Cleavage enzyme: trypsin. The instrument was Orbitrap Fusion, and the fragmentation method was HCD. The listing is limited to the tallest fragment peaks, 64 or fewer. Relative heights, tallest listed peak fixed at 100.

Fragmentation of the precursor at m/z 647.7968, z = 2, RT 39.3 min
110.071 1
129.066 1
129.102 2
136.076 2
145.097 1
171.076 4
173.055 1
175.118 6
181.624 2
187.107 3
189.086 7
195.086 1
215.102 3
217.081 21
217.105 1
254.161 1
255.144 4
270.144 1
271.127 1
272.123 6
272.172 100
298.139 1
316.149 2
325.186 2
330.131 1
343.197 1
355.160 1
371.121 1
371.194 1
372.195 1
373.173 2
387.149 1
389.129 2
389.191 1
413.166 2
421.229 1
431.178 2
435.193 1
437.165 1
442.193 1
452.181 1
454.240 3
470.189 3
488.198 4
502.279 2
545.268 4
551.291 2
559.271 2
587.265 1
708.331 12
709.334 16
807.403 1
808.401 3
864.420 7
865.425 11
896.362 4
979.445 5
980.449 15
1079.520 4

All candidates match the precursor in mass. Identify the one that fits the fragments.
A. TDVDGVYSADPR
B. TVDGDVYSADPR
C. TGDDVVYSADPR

Answer: A
A count of matched b and y ions gives 12 for A, 10 for B and 8 for C.

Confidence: 0.99
Peak assignments: {"175.118": "y1", "272.172": "y2", "545.268": "y5", "708.331": "y6", "807.403": "y7", "864.420": "y8", "979.445": "y9", "217.081": "b2", "316.149": "b3", "431.178": "b4", "488.198": "b5", "587.265": "b6", "254.161": "y2-H2O", "255.144": "y2-NH3", "298.139": "b3-H2O", "413.166": "b4-H2O", "470.189": "b5-H2O", "189.086": "a2", "559.271": "a6", "173.055": "internal-DG", "187.107": "internal-DV-CO", "215.102": "internal-DV", "272.123": "internal-VDG", "330.131": "internal-DVD", "371.194": "internal-VDGV", "387.149": "internal-DVDG", "437.165": "internal-YSAD", "136.076": "imm(Y)"}